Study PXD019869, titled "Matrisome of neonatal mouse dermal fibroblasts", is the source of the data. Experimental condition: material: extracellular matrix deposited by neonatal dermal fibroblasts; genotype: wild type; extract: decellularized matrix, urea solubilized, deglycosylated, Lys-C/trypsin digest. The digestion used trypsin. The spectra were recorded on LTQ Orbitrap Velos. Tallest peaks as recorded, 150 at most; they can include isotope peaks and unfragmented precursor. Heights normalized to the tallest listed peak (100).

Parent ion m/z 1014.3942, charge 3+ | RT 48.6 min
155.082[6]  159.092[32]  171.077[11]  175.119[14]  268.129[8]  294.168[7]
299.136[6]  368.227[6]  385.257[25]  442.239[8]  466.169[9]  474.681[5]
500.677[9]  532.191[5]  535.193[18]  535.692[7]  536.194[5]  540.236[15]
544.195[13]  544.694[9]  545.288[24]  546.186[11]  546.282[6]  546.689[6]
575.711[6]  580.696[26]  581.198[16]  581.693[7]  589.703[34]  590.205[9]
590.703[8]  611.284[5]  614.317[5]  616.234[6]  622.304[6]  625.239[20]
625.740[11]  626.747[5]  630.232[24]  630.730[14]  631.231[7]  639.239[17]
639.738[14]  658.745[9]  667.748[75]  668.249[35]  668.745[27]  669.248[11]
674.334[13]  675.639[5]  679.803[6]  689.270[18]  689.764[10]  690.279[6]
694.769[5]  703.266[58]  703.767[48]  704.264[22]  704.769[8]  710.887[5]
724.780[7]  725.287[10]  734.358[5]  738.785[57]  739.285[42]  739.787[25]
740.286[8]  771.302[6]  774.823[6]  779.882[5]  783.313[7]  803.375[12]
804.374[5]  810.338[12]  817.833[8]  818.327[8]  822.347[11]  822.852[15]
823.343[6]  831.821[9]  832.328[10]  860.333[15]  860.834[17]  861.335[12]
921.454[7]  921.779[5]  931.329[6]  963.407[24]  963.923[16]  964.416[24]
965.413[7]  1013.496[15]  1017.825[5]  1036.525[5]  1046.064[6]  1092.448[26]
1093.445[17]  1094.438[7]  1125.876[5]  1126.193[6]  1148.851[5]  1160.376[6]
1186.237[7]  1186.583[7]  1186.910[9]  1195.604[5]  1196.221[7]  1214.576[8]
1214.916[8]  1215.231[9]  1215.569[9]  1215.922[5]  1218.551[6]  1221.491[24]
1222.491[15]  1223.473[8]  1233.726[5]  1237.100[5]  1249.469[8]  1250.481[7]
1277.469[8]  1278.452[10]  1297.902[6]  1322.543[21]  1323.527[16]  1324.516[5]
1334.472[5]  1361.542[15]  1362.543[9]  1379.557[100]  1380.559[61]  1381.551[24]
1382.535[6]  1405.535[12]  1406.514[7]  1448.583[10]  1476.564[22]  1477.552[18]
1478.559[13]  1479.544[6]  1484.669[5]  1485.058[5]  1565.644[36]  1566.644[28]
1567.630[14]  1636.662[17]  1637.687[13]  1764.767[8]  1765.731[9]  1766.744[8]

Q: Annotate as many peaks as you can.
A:
175.119 y1 +R
385.257 y3 +PL
545.288 y4 +C[+57.0215]
674.334 y5 +E
803.375 y6 +E
963.407 y7 +C[+57.0215]
1092.448 y8 +E
1221.491 y9 +E
1322.543 y10 +T
1379.557 y11 +G
1565.644 y12 +W
783.313 y12++
1636.662 y13 +A
294.168 b2 +HR
540.236 b4 +MD
771.302 b6 +AC[+57.0215]
931.329 b7 +C[+57.0215]
466.169 b7++
546.186 b8++ +C[+57.0215]
589.703 b9++ +S
1277.469 b10 +V
639.239 b10++
667.748 b11++ +G
1405.535 b12 +A
703.266 b12++
1476.564 b13 +A
738.785 b13++
831.821 b14++ +W
860.333 b15++ +G
368.227 y3-NH3
1361.542 y11-H2O
810.338 y13-NH3++
1160.376 b9-H2O
580.696 b9-H2O++
630.232 b10-H2O++
658.745 b11-H2O++
1249.469 a10
159.092 imm W
546.689 b8++ isotope
581.198 b9-H2O++ isotope
590.205 b9++ isotope
590.703 b9++ 2nd isotope
630.730 b10-H2O++ isotope
631.231 b10-H2O++ 2nd isotope
639.738 b10++ isotope
668.249 b11++ isotope
668.745 b11++ 2nd isotope
669.248 b11++ 3rd isotope
703.767 b12++ isotope
704.264 b12++ 2nd isotope
704.769 b12++ 3rd isotope
739.285 b13++ isotope
739.787 b13++ 2nd isotope
740.286 b13++ 3rd isotope
804.374 y6 isotope
832.328 b14++ isotope
860.834 b15++ isotope
861.335 b15++ 2nd isotope
964.416 y7 isotope
965.413 y7 2nd isotope
1093.445 y8 isotope
1222.491 y9 isotope
1250.481 a10 isotope
1362.543 y11-H2O isotope
1380.559 y11 isotope
1381.551 y11 2nd isotope
1566.644 y12 isotope

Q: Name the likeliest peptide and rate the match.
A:
- HRMDAC[+57.0215]C[+57.0215]C[+57.0215]SVGAAWGTEEC[+57.0215]EEC[+57.0215]PLR: almost certain

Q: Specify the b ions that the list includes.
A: b2, b4, b6, b7, b8, b9, b10, b11, b12, b13, b14 and b15.